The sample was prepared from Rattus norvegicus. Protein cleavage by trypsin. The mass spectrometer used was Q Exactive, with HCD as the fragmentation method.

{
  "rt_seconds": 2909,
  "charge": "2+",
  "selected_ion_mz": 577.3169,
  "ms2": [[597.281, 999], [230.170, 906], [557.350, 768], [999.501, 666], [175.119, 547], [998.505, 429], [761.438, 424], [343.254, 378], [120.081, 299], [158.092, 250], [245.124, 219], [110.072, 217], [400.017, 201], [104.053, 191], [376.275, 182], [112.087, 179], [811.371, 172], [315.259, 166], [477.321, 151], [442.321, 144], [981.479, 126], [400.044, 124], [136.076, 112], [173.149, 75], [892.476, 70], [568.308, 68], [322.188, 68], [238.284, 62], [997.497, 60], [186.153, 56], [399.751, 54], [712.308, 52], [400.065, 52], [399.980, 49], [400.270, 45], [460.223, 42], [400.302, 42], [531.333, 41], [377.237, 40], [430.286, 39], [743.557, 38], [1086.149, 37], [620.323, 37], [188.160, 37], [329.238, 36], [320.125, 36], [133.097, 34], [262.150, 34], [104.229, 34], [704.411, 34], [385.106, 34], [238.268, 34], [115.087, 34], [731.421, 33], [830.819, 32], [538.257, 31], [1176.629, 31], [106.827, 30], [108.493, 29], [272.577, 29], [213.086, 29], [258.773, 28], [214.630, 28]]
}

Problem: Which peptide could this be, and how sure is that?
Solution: [TMT6plex]-IVDFGMSR
Confidence in the match: firm, 99%

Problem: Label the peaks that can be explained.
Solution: imm. M = 104.053, imm. R-NH3 = 112.087, imm. F = 120.081, y_1-NH3 = 158.092, y_1 = 175.119, intact tag = 230.170, y_2-NH3 = 245.124, y_2 = 262.150, a_1 = 315.259, internal-DFG = 320.125, b_1 = 343.254, b_2 = 442.321, b_3 = 557.350, prec-H2O(2+) = 568.308, y_5 = 597.281, b_4 = 704.411, y_6 = 712.308, b_5 = 761.438, y_7 = 811.371, b_6 = 892.476

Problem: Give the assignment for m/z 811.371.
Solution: What appears at m/z 811.371 is y_7, namely the last 7 residues (VDFGMSR), charge 1+.

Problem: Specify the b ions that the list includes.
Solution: b1, b2, b3, b4, b5 and b6.

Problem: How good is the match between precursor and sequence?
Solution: Compared with the calculated m/z (577.3155), the error amounts to +2.4 ppm.

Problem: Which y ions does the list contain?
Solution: y1, y2, y5, y6 and y7.